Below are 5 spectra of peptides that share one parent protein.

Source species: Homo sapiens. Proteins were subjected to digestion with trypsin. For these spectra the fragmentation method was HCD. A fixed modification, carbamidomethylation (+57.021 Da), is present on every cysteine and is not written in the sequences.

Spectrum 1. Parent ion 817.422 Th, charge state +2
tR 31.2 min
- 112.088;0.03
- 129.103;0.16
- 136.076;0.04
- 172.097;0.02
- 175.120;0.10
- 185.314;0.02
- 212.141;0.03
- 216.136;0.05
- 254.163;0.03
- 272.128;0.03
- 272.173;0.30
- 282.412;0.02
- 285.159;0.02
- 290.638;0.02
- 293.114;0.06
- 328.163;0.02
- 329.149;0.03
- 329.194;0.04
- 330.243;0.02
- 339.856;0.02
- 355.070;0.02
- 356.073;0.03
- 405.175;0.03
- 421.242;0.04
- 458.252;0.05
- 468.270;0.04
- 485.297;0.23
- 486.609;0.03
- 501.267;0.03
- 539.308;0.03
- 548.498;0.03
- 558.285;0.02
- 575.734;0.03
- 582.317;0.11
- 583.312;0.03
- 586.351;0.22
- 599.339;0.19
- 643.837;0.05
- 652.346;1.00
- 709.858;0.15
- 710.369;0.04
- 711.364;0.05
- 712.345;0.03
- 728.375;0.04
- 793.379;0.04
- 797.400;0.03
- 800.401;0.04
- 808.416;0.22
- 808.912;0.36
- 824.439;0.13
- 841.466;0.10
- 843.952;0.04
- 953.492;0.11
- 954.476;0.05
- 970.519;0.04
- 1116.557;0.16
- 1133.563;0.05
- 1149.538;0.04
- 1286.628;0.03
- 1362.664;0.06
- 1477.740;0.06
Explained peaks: 175.120: y1 +R, 272.173: y2 +P, 485.297: y4 +GR, 599.339: y5 +N, 728.375: y6 +E, 841.466: y7 +I, 421.242: y7^2, 970.519: y8 +E, 1133.563: y9 +Y, 652.346: y11^2 +GL, 709.858: y12^2 +N(+0.98), 216.136: b2 +SK, 501.267: b5 +N(+0.98)GL, 793.379: b7 +YE, 1149.538: b10 +IEN, 1362.664: b12 +GR, 254.163: y2-H2O, 468.270: y4-NH3, 582.317: y5-NH3, 710.369: y6-H2O, 711.364: y6-NH3, 824.439: y7-NH3, 953.492: y8-NH3, 1116.557: y9-NH3, 558.285: y9-H2O^2, 643.837: y11-NH3^2, 808.416: precursor-H2O^2, 808.912: precursor-NH3^2, 293.114: internal YE, 112.088: R-NH3 immonium, 136.076: Y immonium
Candidates:
1. SKN(+0.98)GLYEIENGRPR (99%)

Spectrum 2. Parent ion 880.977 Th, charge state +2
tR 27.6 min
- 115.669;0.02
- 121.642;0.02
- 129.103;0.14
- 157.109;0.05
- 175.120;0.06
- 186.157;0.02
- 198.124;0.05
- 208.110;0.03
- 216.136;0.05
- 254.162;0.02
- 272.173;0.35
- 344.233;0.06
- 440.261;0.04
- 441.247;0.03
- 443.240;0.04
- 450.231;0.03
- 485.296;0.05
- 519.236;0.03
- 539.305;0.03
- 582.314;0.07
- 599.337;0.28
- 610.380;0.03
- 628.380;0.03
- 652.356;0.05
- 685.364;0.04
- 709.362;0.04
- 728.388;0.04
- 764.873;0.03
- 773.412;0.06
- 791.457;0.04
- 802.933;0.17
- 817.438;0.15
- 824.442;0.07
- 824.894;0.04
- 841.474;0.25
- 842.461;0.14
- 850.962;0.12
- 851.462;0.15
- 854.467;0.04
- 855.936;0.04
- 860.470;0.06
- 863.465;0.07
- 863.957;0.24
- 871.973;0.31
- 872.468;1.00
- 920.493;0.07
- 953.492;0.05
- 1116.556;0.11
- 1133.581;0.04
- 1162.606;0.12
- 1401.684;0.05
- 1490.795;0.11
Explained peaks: 175.120: y1 +R, 272.173: y2 +P, 485.296: y4 +GR, 599.337: y5 +N, 728.388: y6 +E, 841.474: y7 +I, 1133.581: y9 +YE, 709.362: y12^2 +NGL, 773.412: y13^2 +K, 216.136: b2 +KS, 344.233: b3 +K, 628.380: b6 +NGL, 920.493: b8 +YE, 1162.606: b10 +IE, 157.109: y1-H2O, 254.162: y2-H2O, 582.314: y5-NH3, 824.442: y7-NH3, 953.492: y8-NH3, 1116.556: y9-NH3, 198.124: b2-H2O, 440.261: b4-H2O, 441.247: b4-NH3, 871.973: precursor-H2O^2, 872.468: precursor-NH3^2
Candidates:
1. KSKNGLYEIENGRPR (99%)

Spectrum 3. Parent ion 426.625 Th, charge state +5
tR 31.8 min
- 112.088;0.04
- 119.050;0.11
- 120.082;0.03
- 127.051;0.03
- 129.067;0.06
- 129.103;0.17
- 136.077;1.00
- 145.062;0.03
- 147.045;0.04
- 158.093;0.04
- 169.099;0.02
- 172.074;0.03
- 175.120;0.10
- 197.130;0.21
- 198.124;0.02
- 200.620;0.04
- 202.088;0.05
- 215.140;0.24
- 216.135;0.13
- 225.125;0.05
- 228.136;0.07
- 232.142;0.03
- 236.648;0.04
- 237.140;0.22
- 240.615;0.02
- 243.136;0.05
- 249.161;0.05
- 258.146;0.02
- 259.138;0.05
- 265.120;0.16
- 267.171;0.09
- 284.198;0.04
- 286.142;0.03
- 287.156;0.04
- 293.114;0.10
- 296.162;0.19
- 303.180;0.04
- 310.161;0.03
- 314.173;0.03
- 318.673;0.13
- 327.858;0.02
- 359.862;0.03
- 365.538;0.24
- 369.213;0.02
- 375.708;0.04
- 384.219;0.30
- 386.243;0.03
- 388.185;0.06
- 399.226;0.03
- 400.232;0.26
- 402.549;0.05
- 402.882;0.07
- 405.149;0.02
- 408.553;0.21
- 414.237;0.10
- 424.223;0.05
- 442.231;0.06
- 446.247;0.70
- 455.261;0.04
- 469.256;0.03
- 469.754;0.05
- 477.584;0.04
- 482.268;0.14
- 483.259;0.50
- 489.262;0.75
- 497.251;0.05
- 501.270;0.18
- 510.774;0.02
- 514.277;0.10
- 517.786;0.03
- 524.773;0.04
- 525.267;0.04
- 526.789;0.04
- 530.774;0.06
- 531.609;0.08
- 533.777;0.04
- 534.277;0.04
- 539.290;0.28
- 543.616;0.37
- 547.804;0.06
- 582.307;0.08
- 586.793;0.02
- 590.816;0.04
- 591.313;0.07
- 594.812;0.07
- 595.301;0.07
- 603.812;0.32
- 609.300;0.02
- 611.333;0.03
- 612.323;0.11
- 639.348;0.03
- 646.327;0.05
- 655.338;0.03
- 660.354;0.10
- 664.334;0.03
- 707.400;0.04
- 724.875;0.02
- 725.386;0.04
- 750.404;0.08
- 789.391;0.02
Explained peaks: 175.120: y1 +R, 232.142: y2 +G, 303.180: y3 +A, 400.232: y4 +P, 200.620: y4^2, 514.277: y5 +N, 384.219: y7^2 +PR, 547.804: y10^2 +NGR, 365.538: y10^3, 612.323: y11^2 +E, 408.553: y11^3, 446.247: y12^3 +I, 489.262: y13^3 +E, 543.616: y14^3 +Y, 216.135: b2 +SK, 388.185: b4 +N(+0.98)G, 501.270: b5 +L, 664.334: b6 +Y, 158.093: y1-NH3, 497.251: y5-NH3, 750.404: y7-NH3, 375.708: y7-NH3^2, 482.268: y9-NH3^2, 539.290: y10-NH3^2, 603.812: y11-NH3^2, 660.354: y12-NH3^2, 724.875: y13-NH3^2, 198.124: b2-H2O, 483.259: b5-H2O, 646.327: b6-H2O, 129.067: internal AG, 169.099: internal PA, 172.074: internal NG, 215.140: internal EI-CO, 225.125: internal EI-H2O, 243.136: internal EI, 265.120: internal YE-CO, 286.142: internal N(+0.98)GL, 293.114: internal YE, 414.237: internal KN(+0.98)GL, 112.088: R-NH3 immonium, 136.077: Y immonium
Candidates:
1. SKN(+0.98)GLYEIENGRPRNPAGR (99%)

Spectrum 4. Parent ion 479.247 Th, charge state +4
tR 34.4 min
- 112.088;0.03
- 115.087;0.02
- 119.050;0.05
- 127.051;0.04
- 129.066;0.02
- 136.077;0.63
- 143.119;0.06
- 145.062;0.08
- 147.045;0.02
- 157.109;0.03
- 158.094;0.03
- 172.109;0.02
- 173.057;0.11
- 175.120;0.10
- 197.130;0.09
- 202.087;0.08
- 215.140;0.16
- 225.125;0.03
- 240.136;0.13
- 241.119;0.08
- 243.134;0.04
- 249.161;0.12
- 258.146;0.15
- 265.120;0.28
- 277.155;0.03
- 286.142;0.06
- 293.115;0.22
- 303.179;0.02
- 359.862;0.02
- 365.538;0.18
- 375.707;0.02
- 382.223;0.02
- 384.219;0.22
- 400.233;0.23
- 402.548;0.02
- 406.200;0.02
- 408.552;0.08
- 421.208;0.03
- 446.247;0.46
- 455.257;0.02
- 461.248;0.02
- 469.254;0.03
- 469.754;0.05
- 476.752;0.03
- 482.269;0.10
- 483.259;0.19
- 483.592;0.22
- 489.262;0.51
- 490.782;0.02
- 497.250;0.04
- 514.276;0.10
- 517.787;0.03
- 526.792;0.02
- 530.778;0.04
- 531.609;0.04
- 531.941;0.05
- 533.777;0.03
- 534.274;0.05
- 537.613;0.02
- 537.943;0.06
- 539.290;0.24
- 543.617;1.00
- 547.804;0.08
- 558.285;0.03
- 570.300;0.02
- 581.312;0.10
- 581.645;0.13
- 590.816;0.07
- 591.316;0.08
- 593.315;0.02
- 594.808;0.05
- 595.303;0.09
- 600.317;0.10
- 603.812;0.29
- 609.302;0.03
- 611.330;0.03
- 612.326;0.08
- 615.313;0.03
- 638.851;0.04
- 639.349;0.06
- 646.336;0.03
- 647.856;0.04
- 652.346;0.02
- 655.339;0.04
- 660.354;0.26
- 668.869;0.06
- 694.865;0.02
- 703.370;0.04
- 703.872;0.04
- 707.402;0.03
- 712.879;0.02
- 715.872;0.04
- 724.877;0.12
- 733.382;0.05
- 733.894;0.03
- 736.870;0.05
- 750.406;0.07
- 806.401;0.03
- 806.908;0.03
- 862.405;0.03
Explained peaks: 175.120: y1 +R, 303.179: y3 +AG, 400.233: y4 +P, 514.276: y5 +N, 384.219: y7^2 +PR, 490.782: y9^2 +GR, 547.804: y10^2 +N, 365.538: y10^3, 612.326: y11^2 +E, 408.552: y11^3, 668.869: y12^2 +I, 446.247: y12^3, 733.382: y13^2 +E, 489.262: y13^3, 543.617: y14^3 +Y, 581.312: y15^3 +L, 600.317: y16^3 +G, 173.057: b2 +N(+0.98)G, 286.142: b3 +L, 806.401: b14^2, 537.943: b14^3, 157.109: y1-H2O, 158.094: y1-NH3, 382.223: y4-H2O, 497.250: y5-NH3, 750.406: y7-NH3, 375.707: y7-NH3^2, 482.269: y9-NH3^2, 539.290: y10-NH3^2, 603.812: y11-NH3^2, 660.354: y12-NH3^2, 724.877: y13-NH3^2, 145.062: a2, 258.146: a3, 129.066: internal AG, 215.140: internal EI-CO, 225.125: internal EI-H2O, 243.134: internal EI, 249.161: internal LY-CO, 265.120: internal YE-CO, 277.155: internal LY, 293.115: internal YE, 406.200: internal LYE, 593.315: internal PRNPAG, 112.088: R-NH3 immonium, 136.077: Y immonium, 581.645: y15^3 M+1, 806.908: b14^2 M+1
Candidates:
1. N(+0.98)GLYEIENGRPRNPAGR (99%)

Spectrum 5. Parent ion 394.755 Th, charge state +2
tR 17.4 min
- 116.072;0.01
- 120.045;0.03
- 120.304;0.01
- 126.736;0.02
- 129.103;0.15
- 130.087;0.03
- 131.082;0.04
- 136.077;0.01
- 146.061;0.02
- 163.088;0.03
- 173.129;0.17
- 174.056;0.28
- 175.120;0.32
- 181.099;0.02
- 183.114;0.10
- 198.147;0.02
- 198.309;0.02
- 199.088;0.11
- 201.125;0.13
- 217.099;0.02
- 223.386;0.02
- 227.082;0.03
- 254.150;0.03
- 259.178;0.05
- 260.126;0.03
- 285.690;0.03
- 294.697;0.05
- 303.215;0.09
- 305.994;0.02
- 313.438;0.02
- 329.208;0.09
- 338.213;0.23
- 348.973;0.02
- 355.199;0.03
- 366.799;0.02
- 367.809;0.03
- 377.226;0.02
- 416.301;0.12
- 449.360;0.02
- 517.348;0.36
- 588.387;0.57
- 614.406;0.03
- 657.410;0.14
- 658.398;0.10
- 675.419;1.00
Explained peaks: 175.120: y1 +R, 303.215: y2 +K, 416.301: y3 +L, 517.348: y4 +T, 259.178: y4^2, 588.387: y5 +A, 294.697: y5^2, 675.419: y6 +S, 338.213: y6^2, 201.125: b2 +IS, 285.690: y5-H2O^2, 657.410: y6-H2O, 658.398: y6-NH3, 329.208: y6-H2O^2, 183.114: b2-H2O, 254.150: b3-H2O, 355.199: b4-H2O, 173.129: a2, 260.126: internal SAT
Candidates:
1. ISATLKR (99%)

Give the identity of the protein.
ADP-ribose pyrophosphatase, mitochondrial (NUDT9, Q9BW91).

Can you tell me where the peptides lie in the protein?
KSKNGLYEIENGRPR (134-148), SKNGLYEIENGRPR (135-148), SKNGLYEIENGRPRNPAGR (135-153), NGLYEIENGRPRNPAGR (137-153), ISATLKR (223-229).

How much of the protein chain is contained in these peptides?
covered=27; length=350 residues; coverage=8%